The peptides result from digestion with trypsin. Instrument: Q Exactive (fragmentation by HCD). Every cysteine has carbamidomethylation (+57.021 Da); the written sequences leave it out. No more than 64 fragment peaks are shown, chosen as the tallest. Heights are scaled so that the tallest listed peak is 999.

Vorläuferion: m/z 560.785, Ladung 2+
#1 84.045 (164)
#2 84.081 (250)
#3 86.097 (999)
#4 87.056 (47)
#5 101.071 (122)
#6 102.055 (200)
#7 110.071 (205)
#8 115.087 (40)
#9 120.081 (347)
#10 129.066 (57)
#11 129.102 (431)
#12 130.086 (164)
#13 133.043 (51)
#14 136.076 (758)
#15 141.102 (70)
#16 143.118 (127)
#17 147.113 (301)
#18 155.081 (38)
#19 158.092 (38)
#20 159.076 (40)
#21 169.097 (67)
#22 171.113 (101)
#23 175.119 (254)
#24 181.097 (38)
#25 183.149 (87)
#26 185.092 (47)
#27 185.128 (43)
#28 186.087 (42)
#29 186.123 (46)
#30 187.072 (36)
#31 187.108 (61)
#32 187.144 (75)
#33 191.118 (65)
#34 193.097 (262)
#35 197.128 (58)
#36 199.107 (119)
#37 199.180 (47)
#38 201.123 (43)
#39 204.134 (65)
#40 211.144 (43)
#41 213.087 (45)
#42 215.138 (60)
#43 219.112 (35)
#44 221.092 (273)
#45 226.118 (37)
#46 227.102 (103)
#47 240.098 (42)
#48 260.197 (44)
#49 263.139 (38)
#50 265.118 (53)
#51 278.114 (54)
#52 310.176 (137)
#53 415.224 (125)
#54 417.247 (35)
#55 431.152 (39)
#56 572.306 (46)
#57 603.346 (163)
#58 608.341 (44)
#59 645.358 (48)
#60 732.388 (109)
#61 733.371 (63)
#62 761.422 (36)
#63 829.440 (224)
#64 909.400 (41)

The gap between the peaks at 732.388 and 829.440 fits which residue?
The step is 97.052; proline (P) has residue mass 97.053 and matches it.

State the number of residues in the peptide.
10 residues.

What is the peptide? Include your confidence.
GYAPESVLER, probability 99%

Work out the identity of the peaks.
86.097: imm L/I
136.076: imm Y
221.092: b2
193.097: a2
175.119: y1
829.440: y7
102.055: imm E
84.045: imm E-18
603.346: y5
415.224: y7^2
199.107: PE-28 internal
732.388: y6
227.102: PE internal
141.102: AP-28 internal
169.097: AP internal
187.108: SV internal
158.092: y1-17
417.247: y3

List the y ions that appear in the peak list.
y1, y3, y5, y6 and y7.

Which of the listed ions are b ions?
b2.

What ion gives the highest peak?
m/z: 86.097 | Ion: imm L/I | Description: the immonium ion of leucine or isoleucine

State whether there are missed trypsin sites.
None present.